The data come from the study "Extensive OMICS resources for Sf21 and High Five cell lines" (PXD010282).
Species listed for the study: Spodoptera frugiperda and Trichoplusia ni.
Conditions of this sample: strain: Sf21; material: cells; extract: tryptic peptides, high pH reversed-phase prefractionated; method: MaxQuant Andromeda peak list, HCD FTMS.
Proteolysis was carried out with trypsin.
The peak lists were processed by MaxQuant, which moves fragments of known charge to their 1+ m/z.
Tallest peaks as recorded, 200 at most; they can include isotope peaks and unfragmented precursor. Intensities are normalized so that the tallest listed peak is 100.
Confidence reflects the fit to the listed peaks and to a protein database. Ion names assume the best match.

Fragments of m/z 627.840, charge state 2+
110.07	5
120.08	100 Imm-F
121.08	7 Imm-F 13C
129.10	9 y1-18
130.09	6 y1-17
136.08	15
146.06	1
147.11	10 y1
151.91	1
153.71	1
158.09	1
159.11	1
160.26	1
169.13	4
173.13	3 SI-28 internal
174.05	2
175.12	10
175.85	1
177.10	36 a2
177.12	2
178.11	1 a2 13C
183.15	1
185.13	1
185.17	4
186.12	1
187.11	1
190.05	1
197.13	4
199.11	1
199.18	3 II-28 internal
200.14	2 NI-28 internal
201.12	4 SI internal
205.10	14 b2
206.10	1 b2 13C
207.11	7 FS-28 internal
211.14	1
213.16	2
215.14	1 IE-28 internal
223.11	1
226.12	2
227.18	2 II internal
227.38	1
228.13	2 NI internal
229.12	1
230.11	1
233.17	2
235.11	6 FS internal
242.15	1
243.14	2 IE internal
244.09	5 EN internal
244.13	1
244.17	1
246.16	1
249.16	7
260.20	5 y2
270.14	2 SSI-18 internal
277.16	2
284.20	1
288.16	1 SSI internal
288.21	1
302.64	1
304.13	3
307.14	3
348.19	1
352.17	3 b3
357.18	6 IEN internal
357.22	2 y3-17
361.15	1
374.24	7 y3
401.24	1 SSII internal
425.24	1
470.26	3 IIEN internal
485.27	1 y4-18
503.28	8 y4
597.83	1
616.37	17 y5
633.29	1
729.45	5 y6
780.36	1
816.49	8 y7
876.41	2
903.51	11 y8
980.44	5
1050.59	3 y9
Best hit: GFFSSIIENIK (99%)
Elemental formula: C59H91N13O17; Theoretical neutral mass: 1253.6656 Da; Intensity explained: 74%; Backbone bonds with an ion: 9 of 10; Observed mass: 1253.665 Da